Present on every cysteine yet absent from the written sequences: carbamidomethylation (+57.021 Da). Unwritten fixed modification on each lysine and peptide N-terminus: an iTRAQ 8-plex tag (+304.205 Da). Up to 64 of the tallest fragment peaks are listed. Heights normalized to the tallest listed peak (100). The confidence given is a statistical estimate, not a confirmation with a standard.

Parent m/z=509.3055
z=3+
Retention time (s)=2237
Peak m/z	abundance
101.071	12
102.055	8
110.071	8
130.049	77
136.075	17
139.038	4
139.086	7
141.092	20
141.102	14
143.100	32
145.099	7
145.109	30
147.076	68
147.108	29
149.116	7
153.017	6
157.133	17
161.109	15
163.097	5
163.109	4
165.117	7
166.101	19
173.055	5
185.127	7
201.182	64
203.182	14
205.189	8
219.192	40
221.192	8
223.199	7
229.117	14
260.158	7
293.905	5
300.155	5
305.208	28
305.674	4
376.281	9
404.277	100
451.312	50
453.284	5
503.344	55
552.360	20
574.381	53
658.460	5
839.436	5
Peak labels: 451.312 -> y1, 552.360 -> y2, 839.436 -> y5, 404.277 -> b1, 503.344 -> b2, 574.381 -> b3, 376.281 -> a1, 305.208 -> intact tag
Candidates:
1. VVALDGDTK - 99%
Modified residues: only the fixed ones | Monoisotopic mass: 1524.8973 Da | Error: -1.7 ppm | Backbone bonds with an ion: 6 of 8 | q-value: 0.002 | Source protein: transketolase (Tkt, Q9VHN7)

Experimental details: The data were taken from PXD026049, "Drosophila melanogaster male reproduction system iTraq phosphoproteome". Sample origin: Drosophila melanogaster. Sample details: material: male reproductive system (testis, accessory gland, ejaculatory duct, ejaculatory bulb); extract: TiO2 phosphopeptide enrichment; mixed conditions: Wolbachia wMel-infected and uninfected males, 3 replicates each. Peptides were produced with trypsin as the protease. Tandem mass spectra were obtained on Q Exactive HF by means of HCD fragmentation.